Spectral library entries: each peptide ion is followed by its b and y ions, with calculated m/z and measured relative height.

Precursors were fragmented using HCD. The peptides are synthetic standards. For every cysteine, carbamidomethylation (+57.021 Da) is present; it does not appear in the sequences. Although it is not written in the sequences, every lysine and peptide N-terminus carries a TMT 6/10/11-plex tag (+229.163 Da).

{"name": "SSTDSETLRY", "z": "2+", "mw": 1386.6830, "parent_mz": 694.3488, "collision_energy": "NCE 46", "moz": [620.309, 836.383, 707.341, 768.389, 317.202, 552.314, 404.234, 505.282, 338.182, 937.431, 451.266, 182.081, 681.357, 883.416, 1071.495, 603.812], "i": [10000, 4399, 3999, 3201, 1801, 1500, 1400, 1300, 900, 900, 600, 300, 300, 300, 300, 100], "ann": ["b4", "b6", "b5", "y6", "b1", "y4", "b2", "b3", "y2", "b7", "y3", "y1", "y5", "y7", "y9", "b9^2+"]}

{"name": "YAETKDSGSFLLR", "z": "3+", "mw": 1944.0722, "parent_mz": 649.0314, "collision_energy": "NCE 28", "moz": [583.827, 894.468, 175.119, 885.988, 772.904, 829.445, 779.441, 676.890, 776.930, 699.369, 593.313, 393.234, 627.343, 741.412, 626.367, 526.313, 655.853, 464.271, 692.409, 288.203, 694.361, 548.355], "i": [10000, 8701, 5200, 3999, 3701, 3701, 3301, 3000, 2000, 1700, 1400, 1300, 1200, 900, 800, 600, 600, 500, 500, 300, 300, 200], "ann": ["b6^2+", "y8", "y1", "b12^2+", "b10^2+", "b11^2+", "y7", "y10^2+", "y12^2+", "b9^2+", "b3", "b1", "b7^2+", "y11^2+", "y9^2+", "b5^2+", "b8^2+", "b2", "y6", "y2", "b4", "y4"]}

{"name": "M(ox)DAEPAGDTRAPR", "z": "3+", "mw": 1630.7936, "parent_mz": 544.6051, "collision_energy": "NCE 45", "moz": [300.682, 628.305, 470.752, 343.209, 175.119, 272.172, 570.791, 492.233, 250.159, 692.312, 563.270, 940.496, 358.196, 377.206, 386.707, 422.225, 535.273, 772.406, 843.443], "i": [10000, 4399, 3201, 2100, 1801, 1300, 1000, 800, 600, 500, 400, 400, 200, 200, 200, 200, 200, 200, 100], "ann": ["y5^2+", "y12^2+", "y9^2+", "y3", "y1", "y2", "y11^2+", "b2", "y4^2+", "b4", "b3", "y9", "y6^2+", "b1", "y7^2+", "y8^2+", "y10^2+", "y7", "y8"]}

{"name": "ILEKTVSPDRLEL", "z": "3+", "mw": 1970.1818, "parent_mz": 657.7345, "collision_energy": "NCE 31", "moz": [571.881, 615.397, 530.330, 721.437, 343.254, 522.347, 814.975, 471.823, 693.911, 585.381, 829.441, 456.338, 742.409, 758.433, 132.102, 928.510, 1029.557, 261.145, 374.229], "i": [10000, 8099, 7500, 6907, 5358, 4169, 3692, 3215, 3215, 2381, 2025, 1310, 1072, 1072, 834, 714, 714, 357, 238], "ann": ["b6^2+", "b7^2+", "y4", "b9^2+", "b1", "b5^2+", "y12^2+", "b4^2+", "y10^2+", "b3", "y7", "b2", "y6", "y11^2+", "y1", "y8", "y9", "y2", "y3"]}

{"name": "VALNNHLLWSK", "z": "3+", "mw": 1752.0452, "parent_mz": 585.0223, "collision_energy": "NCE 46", "moz": [741.446, 627.403, 400.276, 463.308, 513.360, 649.387, 329.239, 376.276, 762.471, 439.756, 875.555, 878.505], "i": [10000, 8301, 6099, 5601, 4700, 3501, 3401, 3201, 2100, 1000, 400, 300], "ann": ["b5", "b4", "b2", "y2", "b3", "y3", "b1", "y1", "y4", "b6^2+", "y5", "b6"]}

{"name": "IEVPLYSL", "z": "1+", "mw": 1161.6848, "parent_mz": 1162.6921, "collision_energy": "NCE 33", "moz": [472.297, 571.365, 781.502, 343.254, 592.334, 944.565, 668.418, 1031.597, 382.197, 219.134, 691.403], "i": [10000, 7500, 1600, 1400, 1000, 900, 800, 400, 300, 100, 100], "ann": ["b2", "b3", "b5", "b1", "y5", "b6", "b4", "b7", "y3", "y2", "y6"]}

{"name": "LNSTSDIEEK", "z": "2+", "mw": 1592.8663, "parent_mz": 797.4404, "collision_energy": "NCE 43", "moz": [343.254, 847.436, 376.276, 457.297, 505.318, 747.445, 544.329, 634.361, 645.377, 732.409, 1089.562, 862.472, 960.520, 949.504, 1137.584, 1251.627, 1050.552, 1218.605], "i": [10000, 9702, 9502, 7202, 5698, 3601, 3401, 3401, 1801, 1000, 1000, 900, 900, 800, 400, 400, 300, 300], "ann": ["b1", "b6", "y1", "b2", "y2", "y4", "b3", "y3", "b4", "b5", "b8", "y5", "b7", "y6", "y8", "y9", "y7", "b9"]}

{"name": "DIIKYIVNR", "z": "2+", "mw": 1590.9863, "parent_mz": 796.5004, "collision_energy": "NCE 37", "moz": [624.406, 175.119, 1417.882, 345.197, 1247.804, 1091.687, 602.889, 1021.636, 652.423, 709.445, 1134.720, 546.347, 928.623, 571.365, 458.281, 664.378, 1204.771, 1303.839, 464.815, 388.230, 501.314, 567.863, 289.162], "i": [10000, 5200, 5200, 4900, 3799, 3601, 3501, 3101, 3000, 2700, 2700, 2600, 2500, 2200, 2000, 1700, 1700, 1400, 1200, 1100, 1000, 1000, 900], "ann": ["y8^2+", "y1", "b8", "b1", "y8", "b5", "b6^2+", "y6", "b7^2+", "b8^2+", "y7", "b5^2+", "b4", "b3", "b2", "y5", "b6", "b7", "b4^2+", "y3", "y4", "y7^2+", "y2"]}

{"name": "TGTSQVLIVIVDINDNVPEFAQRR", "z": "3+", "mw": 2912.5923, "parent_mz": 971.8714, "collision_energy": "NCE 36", "moz": [729.876, 558.799, 916.530, 803.446, 1029.614, 704.378, 1128.683, 452.243, 175.119, 339.196, 1455.862, 903.480, 331.220, 1241.767, 459.279, 1292.197, 893.466, 677.384, 489.287, 501.778, 999.542, 230.143, 1231.618, 616.313, 1370.248, 388.239], "i": [10000, 9502, 7002, 5898, 5601, 4600, 3799, 3701, 3101, 2600, 2100, 2000, 1801, 1801, 1700, 1600, 1200, 1000, 900, 800, 800, 700, 700, 600, 600, 400], "ann": ["y12^2+", "y9^2+", "b7", "b6", "b8", "b5", "b9", "y7^2+", "y1", "y5^2+", "b12", "y7", "y2", "b10", "y3", "y23^2+", "y15^2+", "y5", "b3", "y8^2+", "y17^2+", "y3^2+", "y10", "y10^2+", "b23^2+", "b2"]}

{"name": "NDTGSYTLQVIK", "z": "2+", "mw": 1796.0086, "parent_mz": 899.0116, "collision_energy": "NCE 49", "moz": [459.240, 376.276, 704.341, 344.213, 489.360, 617.309, 560.288, 867.405, 968.452, 588.428, 1081.536, 716.487, 1209.595], "i": [10000, 5200, 4500, 3899, 2500, 2500, 2100, 2100, 1500, 800, 600, 300, 200], "ann": ["b2", "y1", "b5", "b1", "y2", "b4", "b3", "b6", "b7", "y3", "b8", "y4", "b9"]}

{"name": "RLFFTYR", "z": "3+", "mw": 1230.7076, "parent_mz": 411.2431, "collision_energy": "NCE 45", "moz": [175.119, 193.639, 439.230, 338.182, 586.298, 323.716, 733.367, 386.271, 250.181, 846.451, 646.424, 397.250, 499.355, 793.492], "i": [10000, 4500, 3701, 2900, 2800, 1500, 1100, 1000, 800, 800, 600, 300, 200, 200], "ann": ["y1", "b1^2+", "y3", "y2", "y4", "b3^2+", "y5", "b1", "b2^2+", "y6", "b3", "b4^2+", "b2", "b4"]}

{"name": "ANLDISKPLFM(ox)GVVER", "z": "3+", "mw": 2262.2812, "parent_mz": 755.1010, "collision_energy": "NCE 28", "moz": [600.871, 643.361, 810.971, 175.119, 779.474, 756.445, 705.940, 301.207, 1045.092, 1063.560, 415.250, 528.334, 931.036, 559.320, 710.913, 982.048, 403.230, 532.284, 649.398, 843.477, 852.992, 868.484, 881.502, 980.571, 304.162, 502.298, 925.026], "i": [10000, 6699, 4399, 4099, 3301, 1700, 1500, 1200, 1000, 900, 700, 500, 500, 400, 400, 400, 300, 300, 300, 300, 300, 300, 300, 300, 200, 100, 100], "ann": ["b7^2+", "b4", "y12^2+", "y1", "b10^2+", "b5", "b9^2+", "b1", "b15^2+", "y9", "b2", "b3", "b13^2+", "y5", "y10^2+", "y15^2+", "y3", "y9^2+", "b8^2+", "b6", "b11^2+", "y13^2+", "b12^2+", "b14^2+", "y2", "y4", "y14^2+"]}

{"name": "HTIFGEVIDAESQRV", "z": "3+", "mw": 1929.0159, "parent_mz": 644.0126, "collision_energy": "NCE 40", "moz": [804.385, 914.493, 689.358, 468.277, 581.361, 917.469, 489.278, 785.451, 367.229, 457.750, 728.429, 393.229, 618.321, 364.718, 234.642, 291.184, 1013.562, 1016.537, 274.187, 402.246, 1202.601, 507.285, 118.086, 184.118], "i": [10000, 9399, 8799, 8398, 7798, 5698, 4800, 4199, 3999, 3899, 3101, 2800, 2500, 1600, 1200, 1200, 1200, 700, 600, 600, 500, 400, 300, 300], "ann": ["y7", "b6", "y6", "b2", "b3", "y8", "y4", "b5", "b1", "b6^2+", "b4", "b5^2+", "y5", "b4^2+", "b2^2+", "b3^2+", "b7", "y9", "y2", "y3", "y11", "b7^2+", "y1", "b1^2+"]}

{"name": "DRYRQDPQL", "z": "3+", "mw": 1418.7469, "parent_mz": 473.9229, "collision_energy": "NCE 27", "moz": [532.278, 357.213, 260.160, 410.735, 580.804, 132.102, 345.197, 644.833], "i": [10000, 3701, 200, 200, 200, 100, 100, 100], "ann": ["b6^2+", "y3", "y2", "b4^2+", "b7^2+", "y1", "b1", "b8^2+"]}